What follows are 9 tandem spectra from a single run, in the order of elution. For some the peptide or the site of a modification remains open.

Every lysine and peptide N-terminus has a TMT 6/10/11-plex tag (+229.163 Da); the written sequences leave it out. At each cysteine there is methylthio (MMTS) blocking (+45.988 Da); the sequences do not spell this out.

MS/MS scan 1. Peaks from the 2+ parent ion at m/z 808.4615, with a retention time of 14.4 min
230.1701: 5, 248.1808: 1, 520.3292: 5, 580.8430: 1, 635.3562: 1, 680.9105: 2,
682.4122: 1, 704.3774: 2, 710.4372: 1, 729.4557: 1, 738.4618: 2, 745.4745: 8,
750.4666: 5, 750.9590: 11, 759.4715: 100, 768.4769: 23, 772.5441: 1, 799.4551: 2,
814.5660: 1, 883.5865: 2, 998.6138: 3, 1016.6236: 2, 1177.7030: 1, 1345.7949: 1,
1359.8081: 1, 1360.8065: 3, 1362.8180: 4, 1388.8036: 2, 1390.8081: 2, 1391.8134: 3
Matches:
1. AKRS[Phospho]DSGK (very likely)
Interpreted peaks: 230.1701 -> intact tag, 520.3292 -> y3, 635.3562 -> y4, 704.3774 -> y5-H3PO4, 759.4715 -> p-H3PO4^2+, 799.4551 -> p-H2O^2+, 814.5660 -> b3, 883.5865 -> b4-H3PO4, 998.6138 -> b5-H3PO4

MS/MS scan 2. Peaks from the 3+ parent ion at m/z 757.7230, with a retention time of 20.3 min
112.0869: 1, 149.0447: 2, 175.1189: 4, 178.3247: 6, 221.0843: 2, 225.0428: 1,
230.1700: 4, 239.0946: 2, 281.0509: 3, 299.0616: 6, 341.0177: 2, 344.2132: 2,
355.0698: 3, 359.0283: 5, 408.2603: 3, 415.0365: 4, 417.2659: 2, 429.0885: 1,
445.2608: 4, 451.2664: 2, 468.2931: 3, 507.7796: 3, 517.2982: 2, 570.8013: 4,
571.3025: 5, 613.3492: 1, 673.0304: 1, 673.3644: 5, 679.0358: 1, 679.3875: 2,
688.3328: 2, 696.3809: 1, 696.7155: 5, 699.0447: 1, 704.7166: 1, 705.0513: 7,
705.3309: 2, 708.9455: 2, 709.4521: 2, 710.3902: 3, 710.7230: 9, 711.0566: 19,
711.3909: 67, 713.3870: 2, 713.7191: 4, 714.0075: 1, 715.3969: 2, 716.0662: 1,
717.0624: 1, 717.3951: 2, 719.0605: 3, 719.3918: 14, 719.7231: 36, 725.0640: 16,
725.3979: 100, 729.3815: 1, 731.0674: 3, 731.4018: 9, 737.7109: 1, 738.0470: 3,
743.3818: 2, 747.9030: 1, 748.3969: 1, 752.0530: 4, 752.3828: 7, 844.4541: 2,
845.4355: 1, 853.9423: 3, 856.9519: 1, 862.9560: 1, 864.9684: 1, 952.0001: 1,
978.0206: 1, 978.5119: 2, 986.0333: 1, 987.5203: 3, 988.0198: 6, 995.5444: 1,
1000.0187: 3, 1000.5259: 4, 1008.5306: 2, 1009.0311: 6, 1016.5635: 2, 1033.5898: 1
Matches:
1. GGTPAGSTRGS[Phospho]PTRPNPPVR (very likely)
Interpreted peaks: 112.0869 -> immonium R-NH3, 175.1189 -> y1, 230.1700 -> intact tag, 344.2132 -> b2, 417.2659 -> a3, 445.2608 -> b3, 451.2664 -> y4-NH3, 468.2931 -> y4, 507.7796 -> b9^2+, 517.2982 -> y9^2+, 570.8013 -> b11-H3PO4^2+, 571.3025 -> b11-H3PO4^2+ iso1, 613.3492 -> b5, 679.3875 -> y6, 725.0640 -> p-H3PO4^3+, 747.9030 -> b14-H3PO4^2+, 752.0530 -> p-NH3^3+, 752.3828 -> p-NH3^3+ iso1, 864.9684 -> y17-H3PO4^2+, 1016.5635 -> y9-NH3, 1033.5898 -> y9

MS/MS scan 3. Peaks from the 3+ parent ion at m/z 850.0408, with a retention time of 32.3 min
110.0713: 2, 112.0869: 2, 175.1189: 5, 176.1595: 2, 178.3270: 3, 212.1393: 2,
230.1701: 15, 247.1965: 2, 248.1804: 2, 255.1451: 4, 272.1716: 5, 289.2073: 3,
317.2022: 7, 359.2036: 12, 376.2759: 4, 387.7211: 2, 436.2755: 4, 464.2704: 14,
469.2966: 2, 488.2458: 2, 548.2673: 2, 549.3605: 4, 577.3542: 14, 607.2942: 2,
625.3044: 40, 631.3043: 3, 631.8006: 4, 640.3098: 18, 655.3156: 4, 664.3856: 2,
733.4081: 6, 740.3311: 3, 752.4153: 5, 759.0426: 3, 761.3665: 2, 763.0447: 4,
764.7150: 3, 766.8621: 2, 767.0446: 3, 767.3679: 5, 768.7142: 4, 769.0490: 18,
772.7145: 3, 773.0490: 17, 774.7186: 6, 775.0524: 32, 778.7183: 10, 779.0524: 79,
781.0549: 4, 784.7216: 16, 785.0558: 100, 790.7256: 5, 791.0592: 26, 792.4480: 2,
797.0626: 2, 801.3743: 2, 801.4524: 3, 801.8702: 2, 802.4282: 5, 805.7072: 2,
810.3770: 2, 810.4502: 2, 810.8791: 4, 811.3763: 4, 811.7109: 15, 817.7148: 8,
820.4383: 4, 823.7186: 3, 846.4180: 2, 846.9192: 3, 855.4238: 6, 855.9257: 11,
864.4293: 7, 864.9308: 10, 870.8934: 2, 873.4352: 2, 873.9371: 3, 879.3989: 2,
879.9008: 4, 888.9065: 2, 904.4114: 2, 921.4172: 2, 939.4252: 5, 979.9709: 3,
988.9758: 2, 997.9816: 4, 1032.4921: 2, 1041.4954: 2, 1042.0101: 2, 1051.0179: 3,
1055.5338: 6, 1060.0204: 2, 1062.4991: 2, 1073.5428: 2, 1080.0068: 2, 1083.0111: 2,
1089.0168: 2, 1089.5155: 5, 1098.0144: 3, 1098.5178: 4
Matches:
1. SFISS[Phospho]SPSS[Phospho]PSRAQDHESPR (toss-up)
2. SFISSS[Phospho]PSS[Phospho]PSRAQDHESPR (long shot)
3. SFISS[Phospho]SPS[Phospho]SPSRAQDHESPR (long shot)
Interpreted peaks under the best match: 110.0713 -> immonium H, 112.0869 -> immonium R-NH3, 175.1189 -> y1, 230.1701 -> intact tag, 255.1451 -> y2-NH3, 272.1716 -> y2, 289.2073 -> a1, 317.2022 -> b1, 359.2036 -> y3, 436.2755 -> a2, 464.2704 -> b2, 488.2458 -> y4, 548.2673 -> y9^2+, 549.3605 -> a3, 577.3542 -> b3, 607.2942 -> y5-H2O, 625.3044 -> y5, 631.3043 -> y11-H2O^2+, 631.8006 -> y11-NH3^2+, 640.3098 -> y11^2+, 655.3156 -> int PSRAQD, 664.3856 -> b4, 733.4081 -> b5-H3PO4, 740.3311 -> y6, 766.8621 -> y14-H3PO4^2+, 810.3770 -> y15-H3PO4^2+, 810.8791 -> y15-H3PO4^2+ iso1, 811.3763 -> y15-H3PO4^2+ iso2, 820.4383 -> b6-H3PO4, 921.4172 -> y8-H2O, 939.4252 -> y8

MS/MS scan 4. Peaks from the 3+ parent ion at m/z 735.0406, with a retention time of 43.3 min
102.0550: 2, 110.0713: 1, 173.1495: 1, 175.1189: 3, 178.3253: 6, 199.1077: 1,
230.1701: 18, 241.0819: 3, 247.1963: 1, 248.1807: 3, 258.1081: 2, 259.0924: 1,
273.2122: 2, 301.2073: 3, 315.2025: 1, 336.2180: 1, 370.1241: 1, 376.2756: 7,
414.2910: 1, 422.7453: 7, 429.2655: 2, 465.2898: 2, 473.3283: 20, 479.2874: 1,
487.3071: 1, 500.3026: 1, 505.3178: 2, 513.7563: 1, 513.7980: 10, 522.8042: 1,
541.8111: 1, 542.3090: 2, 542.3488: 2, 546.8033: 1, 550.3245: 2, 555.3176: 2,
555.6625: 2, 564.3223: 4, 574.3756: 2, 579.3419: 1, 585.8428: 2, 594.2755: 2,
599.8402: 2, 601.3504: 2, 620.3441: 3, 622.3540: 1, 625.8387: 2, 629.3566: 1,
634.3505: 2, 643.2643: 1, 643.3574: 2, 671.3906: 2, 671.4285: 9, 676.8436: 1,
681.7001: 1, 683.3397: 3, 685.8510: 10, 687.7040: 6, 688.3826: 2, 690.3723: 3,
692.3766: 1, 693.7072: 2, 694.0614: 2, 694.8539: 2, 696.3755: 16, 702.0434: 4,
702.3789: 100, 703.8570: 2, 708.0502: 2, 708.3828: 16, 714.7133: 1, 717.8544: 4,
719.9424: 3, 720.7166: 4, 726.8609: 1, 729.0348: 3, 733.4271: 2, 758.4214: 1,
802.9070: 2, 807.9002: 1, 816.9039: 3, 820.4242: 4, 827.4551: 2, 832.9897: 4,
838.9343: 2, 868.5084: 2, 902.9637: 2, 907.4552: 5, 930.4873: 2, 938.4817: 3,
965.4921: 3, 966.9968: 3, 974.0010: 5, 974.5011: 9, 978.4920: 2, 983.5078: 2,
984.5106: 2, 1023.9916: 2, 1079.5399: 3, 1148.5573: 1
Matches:
1. AQATSRLS[Phospho]TASCPTPK (very likely)
Interpreted peaks: 199.1077 -> int PT, 230.1701 -> intact tag, 273.2122 -> a1, 301.2073 -> b1, 336.2180 -> y4^2+, 376.2756 -> y1, 422.7453 -> b6^2+, 429.2655 -> b2, 473.3283 -> y2, 479.2874 -> b7^2+, 500.3026 -> b3, 513.7980 -> b8-H3PO4^2+, 564.3223 -> b9-H3PO4^2+, 574.3756 -> y3, 599.8402 -> b10-H3PO4^2+, 601.3504 -> b4, 643.3574 -> b11-H3PO4^2+, 671.4285 -> y4, 683.3397 -> b11-H2O^2+, 688.3826 -> b5, 702.3789 -> p-H3PO4^3+, 717.8544 -> b12-H3PO4^2+, 729.0348 -> p-H2O^3+, 816.9039 -> b14-H3PO4^2+, 820.4242 -> y5, 827.4551 -> b6-NH3, 838.9343 -> y14-H3PO4^2+, 902.9637 -> y15-H3PO4^2+, 907.4552 -> y6, 978.4920 -> y7, 1079.5399 -> y8, 1148.5573 -> y9-H3PO4

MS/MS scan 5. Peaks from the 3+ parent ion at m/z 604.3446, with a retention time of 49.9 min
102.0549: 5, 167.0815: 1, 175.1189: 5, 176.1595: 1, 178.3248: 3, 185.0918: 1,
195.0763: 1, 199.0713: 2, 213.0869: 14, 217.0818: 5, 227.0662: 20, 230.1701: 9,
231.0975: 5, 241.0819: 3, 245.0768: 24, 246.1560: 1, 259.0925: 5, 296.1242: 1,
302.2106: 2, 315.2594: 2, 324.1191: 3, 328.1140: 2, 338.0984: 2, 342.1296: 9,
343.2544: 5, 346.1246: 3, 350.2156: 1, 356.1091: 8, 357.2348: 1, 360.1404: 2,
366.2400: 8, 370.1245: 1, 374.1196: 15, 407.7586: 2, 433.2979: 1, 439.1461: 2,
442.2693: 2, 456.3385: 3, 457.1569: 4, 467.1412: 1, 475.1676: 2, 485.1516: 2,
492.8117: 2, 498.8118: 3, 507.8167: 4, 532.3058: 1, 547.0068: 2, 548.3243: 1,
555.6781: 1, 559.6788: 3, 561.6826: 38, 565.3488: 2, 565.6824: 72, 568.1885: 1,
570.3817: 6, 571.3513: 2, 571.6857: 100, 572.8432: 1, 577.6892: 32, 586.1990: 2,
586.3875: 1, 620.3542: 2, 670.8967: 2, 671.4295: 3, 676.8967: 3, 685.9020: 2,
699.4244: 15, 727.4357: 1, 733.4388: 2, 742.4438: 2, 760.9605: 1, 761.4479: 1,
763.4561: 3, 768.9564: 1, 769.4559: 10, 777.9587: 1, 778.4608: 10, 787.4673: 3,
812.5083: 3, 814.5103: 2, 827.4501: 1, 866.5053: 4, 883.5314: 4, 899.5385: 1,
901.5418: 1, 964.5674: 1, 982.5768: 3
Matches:
1. LINELST[Phospho]QKAR (near certain)
Interpreted peaks: 102.0549 -> immonium E, 175.1189 -> y1, 230.1701 -> intact tag, 246.1560 -> y2, 302.2106 -> y3^2+, 315.2594 -> a1, 343.2544 -> b1, 366.2400 -> y4^2+, 407.7586 -> y5-H3PO4^2+, 456.3385 -> b2, 507.8167 -> y7-H3PO4^2+, 570.3817 -> b3, 571.6857 -> p-H3PO4^3+, 586.3875 -> y3-NH3, 671.4295 -> a4, 685.9020 -> y10-H3PO4^2+, 699.4244 -> b4, 812.5083 -> b5, 814.5103 -> y5-H3PO4, 899.5385 -> b6, 901.5418 -> y6-H3PO4, 982.5768 -> b7-H3PO4

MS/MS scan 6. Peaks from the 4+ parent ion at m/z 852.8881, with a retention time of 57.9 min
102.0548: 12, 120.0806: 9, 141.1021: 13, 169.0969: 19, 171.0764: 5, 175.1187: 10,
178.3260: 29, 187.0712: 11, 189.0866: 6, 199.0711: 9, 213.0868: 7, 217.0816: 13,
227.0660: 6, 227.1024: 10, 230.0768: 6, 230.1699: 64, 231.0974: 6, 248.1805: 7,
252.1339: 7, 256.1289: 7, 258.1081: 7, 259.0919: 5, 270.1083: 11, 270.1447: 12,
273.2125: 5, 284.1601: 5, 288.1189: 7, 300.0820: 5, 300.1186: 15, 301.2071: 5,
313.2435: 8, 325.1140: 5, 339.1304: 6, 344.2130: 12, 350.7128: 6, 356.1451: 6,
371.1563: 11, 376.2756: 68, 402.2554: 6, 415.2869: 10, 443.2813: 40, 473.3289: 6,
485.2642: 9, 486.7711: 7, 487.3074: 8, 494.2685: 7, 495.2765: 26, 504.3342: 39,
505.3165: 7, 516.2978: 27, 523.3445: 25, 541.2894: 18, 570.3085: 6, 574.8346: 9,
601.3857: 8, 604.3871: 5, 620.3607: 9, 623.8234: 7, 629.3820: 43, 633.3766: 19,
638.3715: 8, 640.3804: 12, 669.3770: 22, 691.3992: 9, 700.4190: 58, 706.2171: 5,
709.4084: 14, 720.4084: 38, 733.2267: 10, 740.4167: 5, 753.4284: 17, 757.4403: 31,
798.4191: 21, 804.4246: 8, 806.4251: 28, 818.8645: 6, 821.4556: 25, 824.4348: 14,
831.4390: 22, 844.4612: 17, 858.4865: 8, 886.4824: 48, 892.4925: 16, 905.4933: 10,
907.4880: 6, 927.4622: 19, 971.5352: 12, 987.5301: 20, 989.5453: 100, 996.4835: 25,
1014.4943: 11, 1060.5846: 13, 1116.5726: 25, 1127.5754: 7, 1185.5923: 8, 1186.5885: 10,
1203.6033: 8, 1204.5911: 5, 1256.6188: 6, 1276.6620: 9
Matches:
1. ATNLAGETESVS[Phospho]DCADNVSEAPATSEQK (likely)
2. ATNLAGETESVSDCADNVS[Phospho]EAPATSEQK (long shot)
3. ATNLAGETES[Phospho]VSDCADNVSEAPATSEQK (long shot)
Interpreted peaks under the best match: 102.0548 -> immonium E, 141.1021 -> int AP-CO, 169.0969 -> int AP, 171.0764 -> int TS-H2O, 187.0712 -> int GE, 189.0866 -> int TS, 199.0711 -> int ES-H2O, 213.0868 -> int ET-H2O, 217.0816 -> int ES, 230.0768 -> int DN, 230.1699 -> intact tag, 231.0974 -> int ET, 252.1339 -> int PAT-H2O, 258.1081 -> int EQ, 270.1083 -> int GET-H2O, 270.1447 -> int PAT, 273.2125 -> a1, 288.1189 -> int GET, 301.2071 -> b1, 376.2756 -> y1, 402.2554 -> b2, 487.3074 -> y2-NH3, 495.2765 -> y7^2+, 504.3342 -> y2, 516.2978 -> b3, 601.3857 -> a4, 629.3820 -> b4, 633.3766 -> y3, 700.4190 -> b5, 720.4084 -> y4, 740.4167 -> b6-NH3, 757.4403 -> b6, 804.4246 -> y5-NH3, 821.4556 -> y5, 858.4865 -> a7, 886.4824 -> b7, 892.4925 -> y6, 971.5352 -> y7-H2O, 987.5301 -> b8, 989.5453 -> y7, 1060.5846 -> y8, 1116.5726 -> b9, 1185.5923 -> b10-H2O, 1186.5885 -> b10-NH3, 1203.6033 -> b10, 1276.6620 -> y10

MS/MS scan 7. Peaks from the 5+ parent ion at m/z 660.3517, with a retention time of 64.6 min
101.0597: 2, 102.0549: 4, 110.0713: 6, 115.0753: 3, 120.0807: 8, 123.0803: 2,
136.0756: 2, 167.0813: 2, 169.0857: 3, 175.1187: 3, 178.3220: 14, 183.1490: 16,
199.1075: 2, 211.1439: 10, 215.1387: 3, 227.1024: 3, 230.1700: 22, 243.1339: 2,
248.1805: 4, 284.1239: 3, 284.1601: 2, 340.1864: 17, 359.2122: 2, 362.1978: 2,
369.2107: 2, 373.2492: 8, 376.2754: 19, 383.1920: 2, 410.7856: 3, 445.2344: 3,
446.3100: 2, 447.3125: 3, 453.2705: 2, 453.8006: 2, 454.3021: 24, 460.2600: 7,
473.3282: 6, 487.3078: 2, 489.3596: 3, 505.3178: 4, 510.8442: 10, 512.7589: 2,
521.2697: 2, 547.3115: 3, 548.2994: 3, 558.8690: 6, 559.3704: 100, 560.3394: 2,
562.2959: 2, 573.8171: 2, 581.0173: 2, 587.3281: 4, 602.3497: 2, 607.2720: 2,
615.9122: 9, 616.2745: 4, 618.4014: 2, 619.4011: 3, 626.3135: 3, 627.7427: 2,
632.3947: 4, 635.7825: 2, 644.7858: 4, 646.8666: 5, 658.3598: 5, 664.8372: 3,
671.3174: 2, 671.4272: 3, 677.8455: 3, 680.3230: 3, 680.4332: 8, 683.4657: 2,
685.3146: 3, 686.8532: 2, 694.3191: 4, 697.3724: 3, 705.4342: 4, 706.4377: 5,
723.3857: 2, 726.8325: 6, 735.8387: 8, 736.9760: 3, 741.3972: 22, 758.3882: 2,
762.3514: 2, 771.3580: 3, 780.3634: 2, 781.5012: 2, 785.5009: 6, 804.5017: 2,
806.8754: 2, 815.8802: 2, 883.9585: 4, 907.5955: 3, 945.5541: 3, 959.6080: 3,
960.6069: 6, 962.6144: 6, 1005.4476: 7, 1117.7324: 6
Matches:
1. ETPTT[Phospho]PS[Phospho]PEGVTAAPLEIPISSKK (near certain)
Interpreted peaks: 102.0549 -> immonium E, 183.1490 -> int PL-CO, 199.1075 -> int TP, 211.1439 -> int PL, 215.1387 -> int LE-CO, 227.1024 -> int PE, 230.1700 -> intact tag, 243.1339 -> int LE, 284.1239 -> int PEG, 340.1864 -> int PLE, 359.2122 -> b1, 373.2492 -> y6^3+, 376.2754 -> y1, 383.1920 -> int PEGV, 410.7856 -> y3^2+, 453.2705 -> int PLEI, 454.3021 -> y4^2+, 460.2600 -> b2, 510.8442 -> y5^2+, 559.3704 -> y6^2+, 615.9122 -> y7^2+, 658.3598 -> b4, 671.4272 -> y8-H2O^2+, 680.4332 -> y8^2+, 736.9760 -> y9^2+, 741.3972 -> b5-H3PO4, 785.5009 -> y10^2+, 907.5955 -> y4, 1005.4476 -> b7-H3PO4, 1117.7324 -> y6

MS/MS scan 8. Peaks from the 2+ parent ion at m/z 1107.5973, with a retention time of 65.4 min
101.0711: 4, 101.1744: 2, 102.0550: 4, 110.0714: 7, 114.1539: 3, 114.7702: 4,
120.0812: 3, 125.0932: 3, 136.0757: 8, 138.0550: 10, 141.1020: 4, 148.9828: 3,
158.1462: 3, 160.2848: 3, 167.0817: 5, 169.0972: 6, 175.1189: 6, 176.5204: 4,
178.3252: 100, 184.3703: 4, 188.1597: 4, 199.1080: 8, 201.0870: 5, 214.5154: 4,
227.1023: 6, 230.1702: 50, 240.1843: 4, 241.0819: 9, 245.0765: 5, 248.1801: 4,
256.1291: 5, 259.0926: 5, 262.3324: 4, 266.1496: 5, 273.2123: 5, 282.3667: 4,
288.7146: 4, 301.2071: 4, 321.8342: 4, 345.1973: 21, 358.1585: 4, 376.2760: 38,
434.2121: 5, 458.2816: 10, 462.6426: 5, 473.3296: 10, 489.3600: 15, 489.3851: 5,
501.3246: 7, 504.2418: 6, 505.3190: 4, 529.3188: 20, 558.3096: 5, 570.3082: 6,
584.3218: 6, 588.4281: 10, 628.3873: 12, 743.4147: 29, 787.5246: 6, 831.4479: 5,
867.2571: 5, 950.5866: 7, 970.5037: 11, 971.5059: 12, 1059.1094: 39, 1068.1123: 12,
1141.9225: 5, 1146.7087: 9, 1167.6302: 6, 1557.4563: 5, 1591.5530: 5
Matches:
1. DLAVDSAS[Phospho]PVYQAVIK (likely)
2. DLAVDS[Phospho]ASPVYQAVIK (long shot)
Interpreted peaks under the best match: 101.0711 -> immonium Q, 136.0757 -> immonium Y, 230.1702 -> intact tag, 345.1973 -> b1, 376.2760 -> y1, 458.2816 -> b2, 489.3600 -> y2, 501.3246 -> a3, 529.3188 -> b3, 588.4281 -> y3, 628.3873 -> b4, 743.4147 -> b5, 787.5246 -> y5, 950.5866 -> y6, 970.5037 -> b8-H3PO4, 971.5059 -> b8-H3PO4 iso1, 1146.7087 -> y8

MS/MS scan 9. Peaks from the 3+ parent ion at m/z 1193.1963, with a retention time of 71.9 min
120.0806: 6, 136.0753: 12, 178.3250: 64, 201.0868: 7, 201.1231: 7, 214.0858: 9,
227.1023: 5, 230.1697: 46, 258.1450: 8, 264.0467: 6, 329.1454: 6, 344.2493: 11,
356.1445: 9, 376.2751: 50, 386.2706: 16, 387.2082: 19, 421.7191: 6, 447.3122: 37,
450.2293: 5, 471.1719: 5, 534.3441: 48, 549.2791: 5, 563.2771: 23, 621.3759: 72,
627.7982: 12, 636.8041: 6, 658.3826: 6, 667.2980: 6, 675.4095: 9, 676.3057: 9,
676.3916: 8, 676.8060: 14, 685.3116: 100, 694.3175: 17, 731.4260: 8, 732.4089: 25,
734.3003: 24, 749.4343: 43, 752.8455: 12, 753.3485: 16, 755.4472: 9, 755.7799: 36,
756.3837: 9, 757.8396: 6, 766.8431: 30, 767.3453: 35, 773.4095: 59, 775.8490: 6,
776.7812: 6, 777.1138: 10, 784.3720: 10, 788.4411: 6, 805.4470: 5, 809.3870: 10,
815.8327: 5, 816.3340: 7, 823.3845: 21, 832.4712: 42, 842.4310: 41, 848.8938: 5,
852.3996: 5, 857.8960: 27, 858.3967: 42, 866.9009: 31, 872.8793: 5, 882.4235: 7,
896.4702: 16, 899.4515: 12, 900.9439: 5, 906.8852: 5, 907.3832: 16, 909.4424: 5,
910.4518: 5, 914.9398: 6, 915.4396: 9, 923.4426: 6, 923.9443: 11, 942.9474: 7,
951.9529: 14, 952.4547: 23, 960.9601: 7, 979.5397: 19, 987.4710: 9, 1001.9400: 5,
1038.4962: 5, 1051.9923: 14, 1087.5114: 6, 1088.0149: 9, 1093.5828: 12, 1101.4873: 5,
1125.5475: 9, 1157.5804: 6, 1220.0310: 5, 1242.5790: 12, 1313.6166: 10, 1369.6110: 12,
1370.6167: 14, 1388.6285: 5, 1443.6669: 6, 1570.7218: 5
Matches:
1. RGTGGDS[Phospho]GPEEDYLSLGAEACNFM[Oxidation]QSSAK (near certain)
Interpreted peaks: 120.0806 -> immonium F, 136.0753 -> immonium Y, 201.0868 -> int AE, 201.1231 -> int LS, 227.1023 -> int PE, 230.1697 -> intact tag, 258.1450 -> int SLG, 264.0467 -> int CN, 329.1454 -> int GAEA, 356.1445 -> int PEE, 376.2751 -> y1, 386.2706 -> b1, 387.2082 -> b6^2+, 421.7191 -> b7-H3PO4^2+, 447.3122 -> y2, 450.2293 -> b8-H3PO4^2+, 471.1719 -> int PEED, 534.3441 -> y3, 563.2771 -> b10-H3PO4^2+, 621.3759 -> y4, 627.7982 -> b11-H3PO4^2+, 658.3826 -> b5, 685.3116 -> b12-H3PO4^2+, 731.4260 -> y5-H2O, 732.4089 -> y5-NH3, 734.3003 -> b12^2+, 749.4343 -> y5, 756.3837 -> b6-NH3, 766.8431 -> b13-H3PO4^2+, 767.3453 -> b13-H3PO4^2+ iso1, 773.4095 -> b6, 815.8327 -> b13^2+, 816.3340 -> b13^2+ iso1, 823.3845 -> b14-H3PO4^2+, 832.4712 -> y6-CH4SO, 842.4310 -> b7-H3PO4, 866.9009 -> b15-H3PO4^2+, 896.4702 -> y6, 899.4515 -> b8-H3PO4, 906.8852 -> b15-H2O^2+, 907.3832 -> b15-NH3^2+, 923.4426 -> b16-H3PO4^2+, 923.9443 -> b16-H3PO4^2+ iso1, 951.9529 -> b17-H3PO4^2+, 952.4547 -> b17-H3PO4^2+ iso1, 979.5397 -> y7-CH4SO, 987.4710 -> b18-H3PO4^2+, 1051.9923 -> b19-H3PO4^2+, 1087.5114 -> b20-H3PO4^2+, 1088.0149 -> b20-H3PO4^2+ iso1, 1093.5828 -> y8-CH4SO, 1125.5475 -> b10-H3PO4, 1157.5804 -> y8, 1242.5790 -> y9-CH4SO, 1313.6166 -> y10-CH4SO, 1369.6110 -> b12-H3PO4, 1370.6167 -> b12-H3PO4 iso1, 1570.7218 -> y13-CH4SO

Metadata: Derived from Mus musculus. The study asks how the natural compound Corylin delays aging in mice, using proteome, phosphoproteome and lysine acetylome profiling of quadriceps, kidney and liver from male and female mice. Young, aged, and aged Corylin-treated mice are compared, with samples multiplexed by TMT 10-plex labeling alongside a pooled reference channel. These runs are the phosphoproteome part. Enzymatic digestion was performed using trypsin. Acquisition was done on Orbitrap Fusion Lumos.